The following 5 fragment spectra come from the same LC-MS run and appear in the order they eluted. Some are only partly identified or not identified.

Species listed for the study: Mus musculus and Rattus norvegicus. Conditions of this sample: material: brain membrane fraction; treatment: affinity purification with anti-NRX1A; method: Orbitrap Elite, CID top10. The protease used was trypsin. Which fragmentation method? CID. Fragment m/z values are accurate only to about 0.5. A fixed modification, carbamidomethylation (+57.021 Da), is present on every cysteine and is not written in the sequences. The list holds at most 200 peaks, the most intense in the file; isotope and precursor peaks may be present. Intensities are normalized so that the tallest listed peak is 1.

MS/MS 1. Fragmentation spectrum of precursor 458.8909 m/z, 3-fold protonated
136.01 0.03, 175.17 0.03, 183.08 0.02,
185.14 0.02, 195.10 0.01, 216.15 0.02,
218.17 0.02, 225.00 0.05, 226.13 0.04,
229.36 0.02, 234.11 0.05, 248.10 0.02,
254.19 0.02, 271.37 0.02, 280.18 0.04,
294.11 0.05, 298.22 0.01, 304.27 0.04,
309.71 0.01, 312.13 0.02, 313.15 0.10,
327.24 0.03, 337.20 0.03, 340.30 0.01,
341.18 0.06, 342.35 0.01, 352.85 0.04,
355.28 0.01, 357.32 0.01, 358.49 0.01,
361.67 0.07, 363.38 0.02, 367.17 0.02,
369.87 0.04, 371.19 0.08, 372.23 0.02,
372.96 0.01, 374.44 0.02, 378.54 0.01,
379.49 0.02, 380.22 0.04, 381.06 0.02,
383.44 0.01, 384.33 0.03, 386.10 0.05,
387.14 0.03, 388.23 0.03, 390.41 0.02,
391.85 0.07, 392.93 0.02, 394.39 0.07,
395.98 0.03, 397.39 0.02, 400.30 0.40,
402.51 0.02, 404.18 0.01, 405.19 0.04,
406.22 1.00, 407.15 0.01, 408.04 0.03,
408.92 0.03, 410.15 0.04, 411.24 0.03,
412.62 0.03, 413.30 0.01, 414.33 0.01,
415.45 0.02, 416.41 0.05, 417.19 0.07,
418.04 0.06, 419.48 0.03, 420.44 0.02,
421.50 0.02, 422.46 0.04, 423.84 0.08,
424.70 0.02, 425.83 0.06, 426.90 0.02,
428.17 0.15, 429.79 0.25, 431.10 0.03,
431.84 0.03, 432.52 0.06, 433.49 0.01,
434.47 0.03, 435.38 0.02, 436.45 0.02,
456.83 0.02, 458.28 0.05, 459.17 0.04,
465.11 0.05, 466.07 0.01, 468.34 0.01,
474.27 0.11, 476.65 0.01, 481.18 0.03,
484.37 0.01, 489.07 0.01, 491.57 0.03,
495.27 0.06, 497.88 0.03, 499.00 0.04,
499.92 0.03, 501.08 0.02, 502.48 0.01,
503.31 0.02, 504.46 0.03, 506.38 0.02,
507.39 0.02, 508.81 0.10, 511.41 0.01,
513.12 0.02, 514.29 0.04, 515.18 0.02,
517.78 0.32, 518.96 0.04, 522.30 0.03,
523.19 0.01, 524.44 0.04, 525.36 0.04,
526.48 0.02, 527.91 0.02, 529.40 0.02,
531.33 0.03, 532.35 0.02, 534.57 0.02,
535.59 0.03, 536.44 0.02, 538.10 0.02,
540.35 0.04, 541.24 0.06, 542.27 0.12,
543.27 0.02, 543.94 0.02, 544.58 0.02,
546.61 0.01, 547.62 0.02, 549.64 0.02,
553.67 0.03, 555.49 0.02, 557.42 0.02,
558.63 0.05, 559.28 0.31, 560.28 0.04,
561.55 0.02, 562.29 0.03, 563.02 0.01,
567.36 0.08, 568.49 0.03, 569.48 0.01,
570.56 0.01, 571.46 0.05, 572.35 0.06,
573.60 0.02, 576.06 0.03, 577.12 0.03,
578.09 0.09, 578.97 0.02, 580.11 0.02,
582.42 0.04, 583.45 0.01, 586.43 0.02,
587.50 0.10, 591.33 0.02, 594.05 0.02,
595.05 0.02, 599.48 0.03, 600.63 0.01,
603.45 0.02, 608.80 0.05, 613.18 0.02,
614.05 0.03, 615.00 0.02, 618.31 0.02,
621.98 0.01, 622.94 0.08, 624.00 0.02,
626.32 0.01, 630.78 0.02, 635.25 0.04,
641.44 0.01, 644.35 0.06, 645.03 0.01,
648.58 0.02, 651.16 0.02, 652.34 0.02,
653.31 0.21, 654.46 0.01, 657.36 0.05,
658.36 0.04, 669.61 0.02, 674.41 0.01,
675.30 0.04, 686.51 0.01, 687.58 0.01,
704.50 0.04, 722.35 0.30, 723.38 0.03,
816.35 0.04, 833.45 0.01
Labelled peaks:
234.11: y2 +SK
371.19: y3 +H
559.28: y5 +TS
722.35: y6 +Y
474.27: y8^2 +PQ
517.78: y9^2 +S
406.22: y11^3 +T(-h2o)V
341.18: b4
428.17: b5 +S
653.31: b7 +PQ
816.35: b8 +Y
542.27: y5-NH3
508.81: y9-H2O^2
313.15: a4
372.23: y3 isotope
543.27: y5-NH3 isotope
560.28: y5 isotope
654.46: b7 isotope
723.38: y6 isotope
Ranking:
* SAT(-h2o)VSPQYTSHSK [80%]
* SATVS(-h2o)PQYTSHSK [5%]
These differ only in where the modification sits.
Source protein: Sorbin and SH3 domain containing 1 (Sorbs1, A0A5F8MPJ2)
Protein's organism: Mus musculus

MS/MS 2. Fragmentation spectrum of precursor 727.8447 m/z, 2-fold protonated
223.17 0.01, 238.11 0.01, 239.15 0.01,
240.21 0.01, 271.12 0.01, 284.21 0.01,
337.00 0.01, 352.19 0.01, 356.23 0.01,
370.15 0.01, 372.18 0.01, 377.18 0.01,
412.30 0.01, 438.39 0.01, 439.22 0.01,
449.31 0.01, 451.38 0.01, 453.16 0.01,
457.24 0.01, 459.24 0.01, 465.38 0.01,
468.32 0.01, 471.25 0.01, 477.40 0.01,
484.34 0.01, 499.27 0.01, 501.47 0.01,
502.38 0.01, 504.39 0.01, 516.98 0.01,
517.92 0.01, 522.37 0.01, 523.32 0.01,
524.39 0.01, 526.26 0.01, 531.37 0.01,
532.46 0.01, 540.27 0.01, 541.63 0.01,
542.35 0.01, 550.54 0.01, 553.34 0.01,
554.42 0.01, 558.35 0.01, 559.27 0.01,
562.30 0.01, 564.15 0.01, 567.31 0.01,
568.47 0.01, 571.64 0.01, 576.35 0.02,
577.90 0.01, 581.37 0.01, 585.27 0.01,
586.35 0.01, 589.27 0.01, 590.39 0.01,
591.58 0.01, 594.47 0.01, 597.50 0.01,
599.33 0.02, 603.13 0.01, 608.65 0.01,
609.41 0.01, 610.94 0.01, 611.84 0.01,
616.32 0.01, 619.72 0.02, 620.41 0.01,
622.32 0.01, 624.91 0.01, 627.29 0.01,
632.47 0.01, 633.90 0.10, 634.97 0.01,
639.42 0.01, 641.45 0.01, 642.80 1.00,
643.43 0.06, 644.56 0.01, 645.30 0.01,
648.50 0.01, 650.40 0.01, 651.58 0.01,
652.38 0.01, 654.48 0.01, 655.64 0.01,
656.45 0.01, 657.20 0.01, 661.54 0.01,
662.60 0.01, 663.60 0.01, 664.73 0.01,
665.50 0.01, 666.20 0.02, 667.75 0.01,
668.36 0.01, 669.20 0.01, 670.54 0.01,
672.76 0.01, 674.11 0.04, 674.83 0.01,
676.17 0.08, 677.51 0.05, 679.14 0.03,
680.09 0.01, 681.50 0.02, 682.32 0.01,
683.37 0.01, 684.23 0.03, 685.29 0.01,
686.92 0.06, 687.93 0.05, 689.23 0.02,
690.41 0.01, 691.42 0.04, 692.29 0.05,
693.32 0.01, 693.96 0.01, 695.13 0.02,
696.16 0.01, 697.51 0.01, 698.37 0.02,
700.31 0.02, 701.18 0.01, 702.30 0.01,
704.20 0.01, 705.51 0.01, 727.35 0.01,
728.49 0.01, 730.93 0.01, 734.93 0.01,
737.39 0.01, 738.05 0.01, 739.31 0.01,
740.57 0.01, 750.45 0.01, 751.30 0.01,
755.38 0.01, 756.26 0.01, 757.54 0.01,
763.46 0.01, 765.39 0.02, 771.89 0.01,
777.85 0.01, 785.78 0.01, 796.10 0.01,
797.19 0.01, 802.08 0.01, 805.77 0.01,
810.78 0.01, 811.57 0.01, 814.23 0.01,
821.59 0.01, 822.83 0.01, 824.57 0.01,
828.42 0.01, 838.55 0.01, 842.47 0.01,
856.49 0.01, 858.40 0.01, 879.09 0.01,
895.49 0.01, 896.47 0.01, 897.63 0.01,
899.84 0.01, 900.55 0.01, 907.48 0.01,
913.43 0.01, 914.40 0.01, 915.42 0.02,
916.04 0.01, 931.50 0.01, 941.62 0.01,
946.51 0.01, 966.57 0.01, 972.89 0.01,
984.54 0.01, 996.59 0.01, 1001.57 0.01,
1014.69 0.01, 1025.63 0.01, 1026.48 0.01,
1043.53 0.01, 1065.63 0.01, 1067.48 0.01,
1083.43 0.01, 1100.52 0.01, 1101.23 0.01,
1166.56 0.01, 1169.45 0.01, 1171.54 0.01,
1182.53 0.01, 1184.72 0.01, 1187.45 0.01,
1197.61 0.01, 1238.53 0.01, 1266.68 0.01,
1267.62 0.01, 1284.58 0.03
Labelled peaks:
700.31: y7
915.42: y9 +SQ
1284.58: y13
642.80: y13^2
692.29: y14^2 +V
633.90: y13-H2O^2
701.18: y7 isotope
Ranking:
* AVPSGQSQTGAVTHD [99%]
Formula: C59H95N19O24
Precursor mass error: -3.4 ppm

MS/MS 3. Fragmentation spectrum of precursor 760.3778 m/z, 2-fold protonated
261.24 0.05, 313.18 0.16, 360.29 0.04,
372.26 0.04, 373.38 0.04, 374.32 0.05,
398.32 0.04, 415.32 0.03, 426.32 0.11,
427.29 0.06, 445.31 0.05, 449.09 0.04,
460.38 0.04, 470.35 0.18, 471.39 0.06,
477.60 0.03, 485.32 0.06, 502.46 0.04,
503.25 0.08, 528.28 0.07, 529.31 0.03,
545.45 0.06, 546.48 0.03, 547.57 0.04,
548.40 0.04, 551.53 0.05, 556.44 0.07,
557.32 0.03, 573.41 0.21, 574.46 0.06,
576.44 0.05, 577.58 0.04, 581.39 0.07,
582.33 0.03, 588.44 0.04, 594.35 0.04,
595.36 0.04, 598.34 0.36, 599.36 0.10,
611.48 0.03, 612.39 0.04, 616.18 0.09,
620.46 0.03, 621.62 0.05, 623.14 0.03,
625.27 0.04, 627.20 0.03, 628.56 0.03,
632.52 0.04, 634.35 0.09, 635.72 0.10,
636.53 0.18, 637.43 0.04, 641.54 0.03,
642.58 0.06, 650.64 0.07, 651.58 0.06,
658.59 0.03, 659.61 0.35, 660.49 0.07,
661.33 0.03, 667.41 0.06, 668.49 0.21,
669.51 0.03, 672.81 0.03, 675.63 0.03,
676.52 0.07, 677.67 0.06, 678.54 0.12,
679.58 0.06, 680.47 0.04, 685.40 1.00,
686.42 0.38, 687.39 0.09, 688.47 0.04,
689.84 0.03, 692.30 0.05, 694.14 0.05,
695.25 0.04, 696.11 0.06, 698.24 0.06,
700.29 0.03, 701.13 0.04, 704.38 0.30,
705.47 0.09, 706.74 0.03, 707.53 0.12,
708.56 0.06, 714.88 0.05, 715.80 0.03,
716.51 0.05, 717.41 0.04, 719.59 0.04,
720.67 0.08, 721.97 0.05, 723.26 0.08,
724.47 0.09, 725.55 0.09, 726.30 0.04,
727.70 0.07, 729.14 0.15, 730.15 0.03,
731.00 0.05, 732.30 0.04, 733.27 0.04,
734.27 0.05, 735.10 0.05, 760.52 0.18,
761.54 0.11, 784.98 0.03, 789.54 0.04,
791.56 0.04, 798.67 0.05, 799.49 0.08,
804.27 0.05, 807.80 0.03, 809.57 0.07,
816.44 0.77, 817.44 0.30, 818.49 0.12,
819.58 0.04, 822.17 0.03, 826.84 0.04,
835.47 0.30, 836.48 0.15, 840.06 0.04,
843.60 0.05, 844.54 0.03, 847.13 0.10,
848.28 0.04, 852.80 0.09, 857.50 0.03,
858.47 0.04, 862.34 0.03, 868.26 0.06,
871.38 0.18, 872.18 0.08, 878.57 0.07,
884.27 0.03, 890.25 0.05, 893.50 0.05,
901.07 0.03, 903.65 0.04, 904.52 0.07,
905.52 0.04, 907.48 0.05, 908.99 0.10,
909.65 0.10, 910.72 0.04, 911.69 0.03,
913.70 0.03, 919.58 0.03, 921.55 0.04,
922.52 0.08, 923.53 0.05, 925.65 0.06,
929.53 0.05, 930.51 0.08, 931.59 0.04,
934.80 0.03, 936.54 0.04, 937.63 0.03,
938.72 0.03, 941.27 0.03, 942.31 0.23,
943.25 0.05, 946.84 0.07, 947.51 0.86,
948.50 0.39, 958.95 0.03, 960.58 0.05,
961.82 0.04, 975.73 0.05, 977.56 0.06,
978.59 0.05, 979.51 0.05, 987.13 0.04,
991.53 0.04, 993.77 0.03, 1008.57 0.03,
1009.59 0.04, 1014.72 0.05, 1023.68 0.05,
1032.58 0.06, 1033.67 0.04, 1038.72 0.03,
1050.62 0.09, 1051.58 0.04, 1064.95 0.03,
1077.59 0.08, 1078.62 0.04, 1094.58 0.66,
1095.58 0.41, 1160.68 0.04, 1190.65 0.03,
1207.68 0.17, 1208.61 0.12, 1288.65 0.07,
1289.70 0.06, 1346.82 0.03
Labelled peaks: none made
Ranking: unassigned

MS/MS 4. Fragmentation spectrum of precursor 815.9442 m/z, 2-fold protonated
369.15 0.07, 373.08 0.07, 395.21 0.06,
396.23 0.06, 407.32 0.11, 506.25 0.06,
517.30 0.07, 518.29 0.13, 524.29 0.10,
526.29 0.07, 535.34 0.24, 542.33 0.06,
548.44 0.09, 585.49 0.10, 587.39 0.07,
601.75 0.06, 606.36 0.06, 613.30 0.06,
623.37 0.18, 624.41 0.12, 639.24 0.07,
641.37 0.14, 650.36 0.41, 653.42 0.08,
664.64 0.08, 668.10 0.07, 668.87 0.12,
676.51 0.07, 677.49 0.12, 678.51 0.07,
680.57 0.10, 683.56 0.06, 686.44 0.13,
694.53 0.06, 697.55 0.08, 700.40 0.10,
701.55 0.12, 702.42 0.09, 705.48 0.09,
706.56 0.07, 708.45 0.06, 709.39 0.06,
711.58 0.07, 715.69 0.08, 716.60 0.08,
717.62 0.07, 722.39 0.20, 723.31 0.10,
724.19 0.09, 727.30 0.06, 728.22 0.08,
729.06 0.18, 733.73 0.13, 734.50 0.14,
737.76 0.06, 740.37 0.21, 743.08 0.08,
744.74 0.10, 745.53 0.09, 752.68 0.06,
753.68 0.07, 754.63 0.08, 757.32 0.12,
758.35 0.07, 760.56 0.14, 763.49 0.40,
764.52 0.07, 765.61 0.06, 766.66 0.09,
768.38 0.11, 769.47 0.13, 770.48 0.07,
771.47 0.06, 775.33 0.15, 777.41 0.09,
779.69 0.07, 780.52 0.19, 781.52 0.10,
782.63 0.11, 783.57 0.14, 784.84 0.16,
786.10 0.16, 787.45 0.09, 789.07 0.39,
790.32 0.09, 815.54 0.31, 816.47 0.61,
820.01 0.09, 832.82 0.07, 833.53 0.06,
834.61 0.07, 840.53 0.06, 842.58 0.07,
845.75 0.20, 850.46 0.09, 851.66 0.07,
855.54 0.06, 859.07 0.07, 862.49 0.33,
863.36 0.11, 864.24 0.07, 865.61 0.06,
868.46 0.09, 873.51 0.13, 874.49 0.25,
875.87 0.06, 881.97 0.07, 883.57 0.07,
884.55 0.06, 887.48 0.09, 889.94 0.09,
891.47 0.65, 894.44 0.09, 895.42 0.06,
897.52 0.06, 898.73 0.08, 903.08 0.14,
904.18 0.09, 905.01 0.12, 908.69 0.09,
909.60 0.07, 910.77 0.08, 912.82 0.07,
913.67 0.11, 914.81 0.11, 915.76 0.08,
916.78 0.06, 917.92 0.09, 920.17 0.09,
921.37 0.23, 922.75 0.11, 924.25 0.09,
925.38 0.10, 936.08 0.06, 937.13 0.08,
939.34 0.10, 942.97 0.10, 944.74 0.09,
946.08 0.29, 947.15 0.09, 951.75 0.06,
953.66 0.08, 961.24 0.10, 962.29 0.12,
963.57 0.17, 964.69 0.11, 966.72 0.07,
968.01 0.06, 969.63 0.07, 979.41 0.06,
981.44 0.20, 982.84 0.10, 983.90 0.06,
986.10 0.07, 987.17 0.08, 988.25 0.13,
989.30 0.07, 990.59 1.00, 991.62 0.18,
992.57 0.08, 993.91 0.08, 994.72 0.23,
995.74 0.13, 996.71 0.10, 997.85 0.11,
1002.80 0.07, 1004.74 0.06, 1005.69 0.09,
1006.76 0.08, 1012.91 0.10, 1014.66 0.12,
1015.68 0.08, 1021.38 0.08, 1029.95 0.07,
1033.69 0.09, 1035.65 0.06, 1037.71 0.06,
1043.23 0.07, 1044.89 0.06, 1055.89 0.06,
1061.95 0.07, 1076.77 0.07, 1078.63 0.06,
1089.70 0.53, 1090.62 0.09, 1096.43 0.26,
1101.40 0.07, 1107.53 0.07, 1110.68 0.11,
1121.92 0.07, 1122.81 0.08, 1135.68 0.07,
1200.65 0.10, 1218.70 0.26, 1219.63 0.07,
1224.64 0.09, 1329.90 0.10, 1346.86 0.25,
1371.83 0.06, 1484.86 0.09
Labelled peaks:
407.32: y3 +FLK
535.34: y4 +Q
650.36: y5 +D
763.49: y6 +I
891.47: y7 +Q
990.59: y8 +V
1089.70: y9 +V
1218.70: y10 +E
1346.86: y11 +Q
542.33: b4
641.37: b5 +V
740.37: b6 +V
868.46: b7 +Q
1224.64: b10 +IDQ
1371.83: b11 +F
1484.86: b12 +L
517.30: y4-H2O
518.29: y4-NH3
873.51: y7-H2O
874.49: y7-NH3
1200.65: y10-H2O
395.21: b3-H2O
524.29: b4-H2O
623.37: b5-H2O
722.39: b6-H2O
850.46: b7-H2O
963.57: b8-H2O
1078.63: b9-H2O
613.30: a5
723.31: b6-H2O isotope
764.52: y6 isotope
964.69: b8-H2O isotope
991.62: y8 isotope
1090.62: y9 isotope
1219.63: y10 isotope
Ranking:
* K(fo)QQEVVQIDQFLK [80%]
* (fo)-KQQEVVQIDQFLK [10%]
These differ only in where the modification sits.

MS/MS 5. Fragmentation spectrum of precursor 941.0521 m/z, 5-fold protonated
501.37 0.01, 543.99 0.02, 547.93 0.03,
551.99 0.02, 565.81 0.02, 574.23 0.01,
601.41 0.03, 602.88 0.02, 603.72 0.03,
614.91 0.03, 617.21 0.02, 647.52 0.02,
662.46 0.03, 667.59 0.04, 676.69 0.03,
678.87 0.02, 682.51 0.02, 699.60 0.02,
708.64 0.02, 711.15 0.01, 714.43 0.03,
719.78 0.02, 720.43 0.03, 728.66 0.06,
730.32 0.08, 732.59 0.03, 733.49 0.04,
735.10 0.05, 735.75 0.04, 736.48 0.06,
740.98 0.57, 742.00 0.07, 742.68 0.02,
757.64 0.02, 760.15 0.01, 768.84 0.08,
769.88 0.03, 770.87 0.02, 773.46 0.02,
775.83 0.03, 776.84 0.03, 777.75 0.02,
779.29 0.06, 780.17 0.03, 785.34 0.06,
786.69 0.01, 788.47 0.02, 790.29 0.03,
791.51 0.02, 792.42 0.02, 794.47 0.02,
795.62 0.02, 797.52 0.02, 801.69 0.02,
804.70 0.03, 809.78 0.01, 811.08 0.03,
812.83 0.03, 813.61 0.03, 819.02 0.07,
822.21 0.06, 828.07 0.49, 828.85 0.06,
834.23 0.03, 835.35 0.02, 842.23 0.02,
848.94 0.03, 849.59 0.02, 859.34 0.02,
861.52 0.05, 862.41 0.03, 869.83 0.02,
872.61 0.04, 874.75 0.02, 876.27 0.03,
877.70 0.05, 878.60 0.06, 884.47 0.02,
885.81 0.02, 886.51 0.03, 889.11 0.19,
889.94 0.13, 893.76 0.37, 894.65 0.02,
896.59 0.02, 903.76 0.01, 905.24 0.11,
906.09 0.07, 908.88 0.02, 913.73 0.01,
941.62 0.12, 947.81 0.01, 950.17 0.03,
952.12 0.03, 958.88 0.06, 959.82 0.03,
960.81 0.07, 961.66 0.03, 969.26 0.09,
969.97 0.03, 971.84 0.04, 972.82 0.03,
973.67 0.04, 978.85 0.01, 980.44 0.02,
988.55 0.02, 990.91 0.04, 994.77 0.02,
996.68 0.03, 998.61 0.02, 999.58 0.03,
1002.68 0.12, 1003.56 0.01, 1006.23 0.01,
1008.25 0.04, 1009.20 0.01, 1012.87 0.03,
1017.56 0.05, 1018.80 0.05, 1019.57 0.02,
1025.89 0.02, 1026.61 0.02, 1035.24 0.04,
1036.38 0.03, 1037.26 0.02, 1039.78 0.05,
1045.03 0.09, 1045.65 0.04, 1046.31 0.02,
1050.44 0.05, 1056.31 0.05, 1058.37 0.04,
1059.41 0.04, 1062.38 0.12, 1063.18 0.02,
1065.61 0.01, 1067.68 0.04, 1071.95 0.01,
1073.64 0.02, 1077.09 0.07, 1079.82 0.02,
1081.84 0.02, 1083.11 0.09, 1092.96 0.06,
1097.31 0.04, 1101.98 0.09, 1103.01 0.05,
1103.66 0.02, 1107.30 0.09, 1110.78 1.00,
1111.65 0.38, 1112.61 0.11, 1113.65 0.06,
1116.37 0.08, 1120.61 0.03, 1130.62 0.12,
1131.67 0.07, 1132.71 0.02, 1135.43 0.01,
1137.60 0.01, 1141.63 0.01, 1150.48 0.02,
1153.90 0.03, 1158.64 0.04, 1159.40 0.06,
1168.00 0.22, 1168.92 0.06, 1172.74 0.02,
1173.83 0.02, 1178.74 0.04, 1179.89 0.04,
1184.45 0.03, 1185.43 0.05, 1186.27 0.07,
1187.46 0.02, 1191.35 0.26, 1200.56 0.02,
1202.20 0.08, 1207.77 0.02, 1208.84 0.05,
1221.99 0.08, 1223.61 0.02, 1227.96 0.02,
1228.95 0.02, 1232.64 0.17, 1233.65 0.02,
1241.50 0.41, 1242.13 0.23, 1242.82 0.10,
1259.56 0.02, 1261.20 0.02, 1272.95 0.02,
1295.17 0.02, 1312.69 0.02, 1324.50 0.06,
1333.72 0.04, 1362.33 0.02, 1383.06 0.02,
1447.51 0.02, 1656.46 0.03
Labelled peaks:
1232.64: y10
1110.78: y20^2
1002.68: y26^3
1083.11: y28^3 +IQ
1116.37: y29^3 +V
1191.35: y31^3 +PE
1017.56: b8
1130.62: b9 +L
1168.00: b19^2
1241.50: b20^2 +F
828.07: b20^3
889.11: b22^3 +PS
1101.98: y20-H2O^2
740.98: y20^3 or y6
1131.67: b9 isotope
1233.65: y10 isotope
Ranking:
* EFGWRDPELPEVIQMLQHQFPSVQSNAAAYLQHLCFGDN(deam)K [20%]
* EFGWRDPELPEVIQMLQHQFPSVQSNAAAYLQHLCFGDNK selected as M+1 [15%]
* EFGWRDPELPEVIQMLQ(deam)HQFPSVQSNAAAYLQHLCFGDNK [15%]
* EFGWRDPELPEVIQMLQHQ(deam)FPSVQSNAAAYLQHLCFGDNK [10%]